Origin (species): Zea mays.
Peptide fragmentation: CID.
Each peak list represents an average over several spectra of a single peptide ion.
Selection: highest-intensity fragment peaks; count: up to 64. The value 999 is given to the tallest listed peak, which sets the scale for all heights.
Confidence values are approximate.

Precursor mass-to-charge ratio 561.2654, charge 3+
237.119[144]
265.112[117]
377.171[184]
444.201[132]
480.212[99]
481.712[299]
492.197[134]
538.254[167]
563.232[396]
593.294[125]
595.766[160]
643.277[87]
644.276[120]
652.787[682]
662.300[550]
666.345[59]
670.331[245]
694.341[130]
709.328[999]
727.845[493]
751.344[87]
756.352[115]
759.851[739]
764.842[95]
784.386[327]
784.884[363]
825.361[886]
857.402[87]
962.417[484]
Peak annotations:
377.171 → y3
492.197 → y4
563.232 → y5
662.300 → y6
825.361 → y7
962.417 → y8
481.712 → y8++
538.254 → y9++
595.766 → y10++
652.787 → y11++
709.328 → y12++
759.851 → y13++
265.112 → b2
857.402 → b7
751.344 → y13-NH3++
237.119 → a2
444.201 → int(TIND)
480.212 → int(NDIH)
Putative peptide: YTINDIHYVADSDR
Match confidence: very strong
Chemical formula: C73H108N20O26; Theoretical neutral mass: 1680.7744 Da; Bond coverage: 11 of 13; Residues the ladder does not order: S12-R14